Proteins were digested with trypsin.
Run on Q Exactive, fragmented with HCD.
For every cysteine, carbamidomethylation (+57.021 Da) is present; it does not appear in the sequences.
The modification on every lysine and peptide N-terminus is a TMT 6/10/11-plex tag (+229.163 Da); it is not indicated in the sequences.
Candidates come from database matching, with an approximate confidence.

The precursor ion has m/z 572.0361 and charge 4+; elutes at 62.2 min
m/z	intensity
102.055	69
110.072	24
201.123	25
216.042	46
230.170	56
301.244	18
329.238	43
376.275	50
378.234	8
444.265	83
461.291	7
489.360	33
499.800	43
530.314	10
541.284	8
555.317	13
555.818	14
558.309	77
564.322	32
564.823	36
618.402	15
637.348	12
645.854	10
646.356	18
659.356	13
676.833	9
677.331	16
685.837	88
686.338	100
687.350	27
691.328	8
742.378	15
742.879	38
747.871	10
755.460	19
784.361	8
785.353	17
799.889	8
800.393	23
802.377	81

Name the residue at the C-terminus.
Lysine [K].

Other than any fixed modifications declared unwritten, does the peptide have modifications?
Yes, modified as follows: phosphorylation on Y7.

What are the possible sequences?
* VDNEDIY[+79.9663]ESRHEIK: firm

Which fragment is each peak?
102.055 -> imm E; 110.072 -> imm H; 216.042 -> imm Y(ph); 230.170 -> cleaved tag; 301.244 -> a1; 329.238 -> b1; 376.275 -> y1; 378.234 -> y4++; 444.265 -> b2; 489.360 -> y2; 499.800 -> y6++; 530.314 -> a3; 541.284 -> b3-NH3; 555.317 -> y7-H2O++; 555.818 -> y7-H2O++ isotope; 558.309 -> b3; 564.322 -> y7++; 564.823 -> y7++ isotope; 618.402 -> y3; 659.356 -> a4; 676.833 -> y8-H2O++; 685.837 -> y8++; 686.338 -> y8++ isotope; 687.350 -> b4; 742.378 -> y9++; 755.460 -> y4; 784.361 -> b5-H2O; 785.353 -> b5-NH3; 799.889 -> y10++; 802.377 -> b5

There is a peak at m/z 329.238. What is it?
mz=329.238; ion=b1; description=the first residue (V), charge 1+

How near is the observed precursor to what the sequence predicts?
Against the calculated m/z of 572.0358, the error is +0.5 ppm.

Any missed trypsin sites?
missed=1; after R10.

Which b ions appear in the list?
b1, b2, b3, b4 and b5.